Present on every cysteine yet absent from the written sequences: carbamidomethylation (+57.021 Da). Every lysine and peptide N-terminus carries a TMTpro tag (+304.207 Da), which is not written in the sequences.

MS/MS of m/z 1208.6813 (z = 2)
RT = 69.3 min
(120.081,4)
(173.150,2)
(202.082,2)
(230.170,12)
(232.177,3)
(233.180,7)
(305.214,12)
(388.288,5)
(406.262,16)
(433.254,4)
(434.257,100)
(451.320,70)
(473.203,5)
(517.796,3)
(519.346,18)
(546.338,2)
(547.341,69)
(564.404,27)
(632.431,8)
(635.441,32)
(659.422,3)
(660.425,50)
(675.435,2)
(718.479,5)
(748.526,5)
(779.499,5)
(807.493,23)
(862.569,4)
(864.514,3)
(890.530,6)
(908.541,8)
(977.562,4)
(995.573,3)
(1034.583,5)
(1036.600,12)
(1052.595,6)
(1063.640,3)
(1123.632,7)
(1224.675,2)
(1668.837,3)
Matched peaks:
y1	451.320
y2	564.404
y3	635.441
y4	748.526
y5	862.569
y7	1063.640
b1	434.257
b2	547.341
b3	660.425
b4	807.493
b5	908.541
b6	995.573
b7	1052.595
b8	1123.632
b9	1224.675
b13	1668.837
b5-H2O	890.530
b6-H2O	977.562
b7-H2O	1034.583
a1	406.262
a2	519.346
a3	632.431
a4	779.499
int SN	202.082
imm F	120.081
cleaved tag	305.214
Ranked matches:
1. EIIFTSGATESNNIAIK - 0.99
Mods: only the fixed ones
Chemical formula: C95[13C]14H180N22[15N]4O34
Matched intensity: 88%
Backbone bonds with an ion: 15 of 16
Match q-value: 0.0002
Protein: Cysteine desulfurase (Nfs1, Q99P39)
Organism: Rattus norvegicus
Measured neutral mass: 2415.348 Da

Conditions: Species of origin: Rattus norvegicus. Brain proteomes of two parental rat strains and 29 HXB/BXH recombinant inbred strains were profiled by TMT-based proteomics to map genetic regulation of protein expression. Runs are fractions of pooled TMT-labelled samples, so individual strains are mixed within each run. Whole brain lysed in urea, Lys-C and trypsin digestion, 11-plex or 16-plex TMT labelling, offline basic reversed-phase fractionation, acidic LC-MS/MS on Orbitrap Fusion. Sample details: material: whole brain. Digestion: trypsin. Setup: Orbitrap Fusion, HCD.